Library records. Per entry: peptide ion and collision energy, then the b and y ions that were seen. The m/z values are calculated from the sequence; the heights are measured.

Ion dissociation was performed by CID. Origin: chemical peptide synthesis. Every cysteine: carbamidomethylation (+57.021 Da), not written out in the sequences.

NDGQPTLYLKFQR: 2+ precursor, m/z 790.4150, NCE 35
230.077;0.033 = b2
287.099;0.036 = b3
303.178;0.022 = y2
415.157;0.072 = b4
427.748;0.003 = y6^2+
450.246;0.130 = y3
484.290;0.011 = y7^2+
512.210;0.007 = b5
534.814;0.011 = y8^2+
565.796;0.002 = b10^2+
578.341;0.131 = y4
583.340;0.372 = y9^2+
613.258;0.008 = b6
639.330;0.030 = b11^2+
647.369;0.013 = y10^2+
675.880;0.674 = y11^2+
691.425;0.163 = y5
703.359;0.004 = b12^2+
726.342;0.032 = b7
733.394;0.072 = y12^2+
854.488;0.242 = y6
889.405;0.018 = b8
967.572;0.090 = y7
1002.489;0.023 = b9
1068.620;0.059 = y8
1130.584;0.018 = b10
1165.673;1.000 = y9
1277.652;0.016 = b11
1293.731;0.012 = y10
1350.753;0.010 = y11
1405.711;0.018 = b12
1465.780;0.001 = y12

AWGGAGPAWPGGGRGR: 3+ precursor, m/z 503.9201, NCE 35
175.119;0.004 = y1
223.135;0.001 = y4^2+
232.140;0.001 = y2
251.646;0.001 = y5^2+
258.124;0.207 = b2
280.157;0.001 = y6^2+
315.145;0.020 = b3
328.683;0.045 = y7^2+
372.167;0.023 = b4
388.242;0.002 = y3
421.723;0.015 = y8^2+
443.204;0.054 = b5
445.263;0.003 = y4
457.241;0.002 = y9^2+
500.225;0.001 = b6
505.768;0.002 = y10^2+
534.278;0.167 = y11^2+
559.306;0.002 = y6
569.797;0.080 = y12^2+
597.278;0.015 = b7
598.308;0.124 = y13^2+
626.818;1.000 = y14^2+
656.359;0.015 = y7
668.315;0.004 = b8
668.321;0.004 = b15^2+
719.858;0.002 = y15^2+
842.438;0.001 = y8
854.394;0.006 = b9
1008.469;0.001 = b11

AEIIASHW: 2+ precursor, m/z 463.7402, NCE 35
201.087;0.526 = b2
205.097;0.103 = y1
307.158;0.004 = y5^2+
314.171;0.529 = b3
342.156;0.081 = y2
361.695;0.010 = b7^2+
363.700;0.355 = y6^2+
427.255;0.387 = b4
428.222;0.088 = y7^2+
429.188;0.314 = y3
498.292;0.172 = b5
500.225;0.845 = y4
585.324;0.042 = b6
613.309;1.000 = y5
722.383;0.226 = b7
726.393;0.943 = y6
855.436;0.005 = y7

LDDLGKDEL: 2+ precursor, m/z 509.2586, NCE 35
229.118;0.135 = b2
261.145;0.055 = y2
281.148;0.009 = y5^2+
337.690;0.012 = y6^2+
344.145;0.217 = b3
376.171;0.026 = y3
379.190;0.031 = b7^2+
395.203;0.032 = y7^2+
443.711;1.000 = b8^2+
452.717;0.235 = y8^2+
457.229;0.110 = b4
504.266;0.011 = y4
514.251;0.011 = b5
561.288;0.385 = y5
642.346;0.037 = b6
674.372;0.123 = y6
757.373;0.176 = b7
789.399;0.305 = y7
886.415;0.436 = b8
904.426;0.100 = y8

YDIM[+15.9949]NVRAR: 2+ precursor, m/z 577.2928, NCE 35
175.119;0.017 = y1
246.156;0.019 = y2
251.166;0.008 = y4^2+
279.098;0.023 = b2
308.188;0.013 = y5^2+
381.706;0.009 = y6^2+
392.182;0.011 = b3
402.257;0.010 = y3
438.248;1.000 = y7^2+
490.237;0.003 = b8^2+
495.761;0.010 = y8^2+
501.326;0.014 = y4
539.217;0.012 = b4
615.369;0.014 = y5
653.260;0.005 = b5
752.328;0.007 = b6
762.404;0.005 = y6
875.488;0.001 = y7
908.429;0.012 = b7
979.467;0.028 = b8
990.515;0.001 = y8

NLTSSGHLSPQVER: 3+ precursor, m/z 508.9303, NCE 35
175.119;0.005 = y1
202.119;0.001 = y3^2+
228.134;0.083 = b2
266.148;0.002 = y4^2+
304.162;0.004 = y2
314.674;0.052 = y5^2+
329.182;0.022 = b3
349.167;0.002 = b7^2+
358.190;0.005 = y6^2+
403.230;0.007 = y3
405.709;0.005 = b8^2+
414.732;0.007 = y7^2+
416.214;0.002 = b4
449.225;0.019 = b9^2+
497.751;0.088 = b10^2+
511.773;0.001 = y9^2+
531.289;0.004 = y4
555.289;0.027 = y10^2+
560.267;0.001 = b6
598.805;0.117 = y11^2+
611.315;0.004 = b12^2+
628.341;0.050 = y5
649.328;1.000 = y12^2+
675.836;0.002 = b13^2+
697.326;0.007 = b7
705.870;0.006 = y13^2+
715.373;0.016 = y6
810.410;0.001 = b8
828.457;0.005 = y7
897.442;0.006 = b9
965.516;0.001 = y8
994.495;0.001 = b10

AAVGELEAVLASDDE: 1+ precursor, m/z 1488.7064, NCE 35
428.214;0.004 = b5
465.146;0.006 = y4
536.183;0.015 = y5
541.298;0.029 = b6
649.268;0.035 = y6
670.341;0.129 = b7
741.378;0.437 = b8
748.336;0.042 = y7
819.373;0.057 = y8
840.446;0.848 = b9
948.416;0.040 = y9
953.530;0.799 = b10
1024.567;1.000 = b11
1061.500;0.054 = y10
1111.599;0.251 = b12
1190.542;0.007 = y11
1226.626;0.139 = b13
1247.564;0.056 = y12
1341.653;0.377 = b14
1346.632;0.046 = y13
1417.669;0.012 = y14

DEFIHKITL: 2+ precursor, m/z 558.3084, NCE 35
233.150;0.516 = y2
237.668;0.001 = y4^2+
245.077;0.532 = b2
306.197;0.080 = y5^2+
346.234;0.039 = y3
362.739;0.045 = y6^2+
385.695;0.005 = b6^2+
392.145;0.611 = b3
436.274;0.833 = y7^2+
442.237;0.140 = b7^2+
474.329;0.456 = y4
492.761;0.828 = b8^2+
500.795;0.300 = y8^2+
505.229;0.135 = b4
611.388;1.000 = y5
642.288;0.221 = b5
724.472;0.359 = y6
770.383;0.220 = b6
871.540;0.202 = y7
883.467;0.646 = b7
984.515;0.037 = b8
1000.583;0.001 = y8

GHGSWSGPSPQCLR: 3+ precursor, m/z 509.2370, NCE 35
170.074;0.034 = b4^2+
175.119;0.059 = y1
195.088;0.059 = b2
224.620;0.012 = y3^2+
252.109;0.017 = b3
263.114;0.002 = b5^2+
288.203;0.050 = y2
306.630;0.024 = b6^2+
335.141;0.065 = b7^2+
337.176;0.887 = y5^2+
339.141;0.015 = b4
380.692;0.013 = y6^2+
383.667;0.075 = b8^2+
427.183;0.842 = b9^2+
429.219;1.000 = y7^2+
448.234;0.207 = y3
457.729;0.322 = y8^2+
475.709;0.052 = b10^2+
501.245;0.985 = y9^2+
525.220;0.036 = b5
539.739;0.047 = b11^2+
576.292;0.107 = y4
594.285;0.046 = y10^2+
612.253;0.207 = b6
619.754;0.063 = b12^2+
637.801;0.006 = y11^2+
666.312;0.032 = y12^2+
669.274;0.456 = b7
673.345;0.914 = y5
676.296;0.294 = b13^2+
734.841;0.006 = y13^2+
760.377;0.092 = y6
766.327;0.003 = b8
853.359;0.257 = b9
857.430;0.064 = y7
914.451;0.012 = y8
1078.470;0.003 = b11

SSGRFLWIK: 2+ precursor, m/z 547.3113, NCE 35
175.071;0.006 = b2
232.093;0.001 = b3
260.197;0.132 = y2
268.135;0.001 = b5^2+
324.677;0.003 = b6^2+
353.718;0.001 = y5^2+
388.194;0.038 = b4
417.716;0.112 = b7^2+
431.769;0.004 = y6^2+
446.276;0.144 = y3
460.279;0.216 = y7^2+
474.259;0.099 = b8^2+
503.795;0.050 = y8^2+
535.262;0.025 = b5
559.360;0.016 = y4
648.346;0.288 = b6
706.429;0.050 = y5
834.426;0.876 = b7
862.530;0.004 = y6
919.551;0.158 = y7
947.510;1.000 = b8
1006.583;0.002 = y8

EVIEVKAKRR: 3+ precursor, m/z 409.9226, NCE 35
166.114;0.013 = y2^2+
175.119;0.051 = y1
229.118;0.123 = b2
230.161;0.017 = y3^2+
265.680;0.048 = y4^2+
329.727;0.178 = y5^2+
331.220;0.016 = y2
342.202;0.040 = b3
379.261;0.336 = y6^2+
385.226;0.001 = b7^2+
443.783;0.428 = y7^2+
449.274;0.002 = b8^2+
471.245;0.024 = b4
500.325;1.000 = y8^2+
527.324;0.055 = b9^2+
530.352;0.005 = y4
549.859;0.032 = y9^2+
570.313;0.003 = b5
698.408;0.002 = b6
757.516;0.001 = y6

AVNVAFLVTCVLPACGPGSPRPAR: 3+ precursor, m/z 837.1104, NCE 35
246.156;0.001 = y2
285.156;0.040 = b3
298.685;0.020 = y5^2+
342.201;0.008 = y6^2+
343.209;0.006 = y3
370.712;0.002 = y7^2+
384.224;0.060 = b4
419.238;0.012 = y8^2+
447.749;0.016 = y9^2+
455.261;0.074 = b5
499.310;0.003 = y4
527.764;0.021 = y10^2+
563.283;0.009 = y11^2+
596.363;0.005 = y5
602.330;0.073 = b6
611.809;1.000 = y12^2+
668.351;0.133 = y13^2+
683.395;0.005 = y6
715.414;0.137 = b7
717.885;0.160 = y14^2+
740.416;0.003 = y7
797.901;0.579 = y15^2+
814.482;0.146 = b8
848.424;0.605 = y16^2+
894.490;0.006 = y9
897.959;0.821 = y17^2+
915.530;0.095 = b9
954.501;0.502 = y18^2+
1054.521;0.019 = y10
1075.560;0.017 = b10
1113.088;0.147 = y21^2+
1125.558;0.001 = y11
1132.588;0.002 = b22^2+
1168.106;0.004 = b23^2+
1174.629;0.045 = b11
1219.643;0.001 = y23^2+
1222.611;0.005 = y12
1287.713;0.180 = b12
1335.695;0.001 = y13
1384.766;0.003 = b13
1455.803;0.003 = b14
1594.794;0.001 = y15
1672.855;0.003 = b16
1769.908;0.001 = b17
1913.961;0.003 = b19

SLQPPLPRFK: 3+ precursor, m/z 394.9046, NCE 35
147.113;0.001 = y1
147.594;0.001 = y2^2+
201.123;0.195 = b2
274.171;0.009 = y4^2+
294.181;0.001 = y2
329.182;0.069 = b3
330.713;0.005 = y5^2+
379.240;0.019 = y6^2+
426.235;0.002 = b4
427.766;0.933 = y7^2+
445.266;0.001 = b8^2+
450.282;0.001 = y3
491.795;1.000 = y8^2+
523.287;0.003 = b5
547.335;0.011 = y4
548.337;0.016 = y9^2+
636.372;0.001 = b6
660.419;0.001 = y5
733.424;0.001 = b7
757.472;0.005 = y6
854.525;0.001 = y7

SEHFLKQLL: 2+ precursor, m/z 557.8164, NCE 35
217.082;0.016 = b2
245.186;0.081 = y2
251.108;0.001 = b4^2+
251.173;0.001 = y4^2+
354.141;0.116 = b3
371.698;0.068 = b6^2+
373.245;0.029 = y3
381.250;0.005 = y6^2+
435.727;0.124 = b7^2+
449.779;0.803 = y7^2+
492.269;1.000 = b8^2+
501.209;0.319 = b4
501.340;0.319 = y4
514.300;0.015 = y8^2+
614.293;0.400 = b5
614.424;0.400 = y5
742.388;0.103 = b6
761.492;0.180 = y6
870.447;0.125 = b7
898.551;0.034 = y7
983.531;0.039 = b8
1027.594;0.001 = y8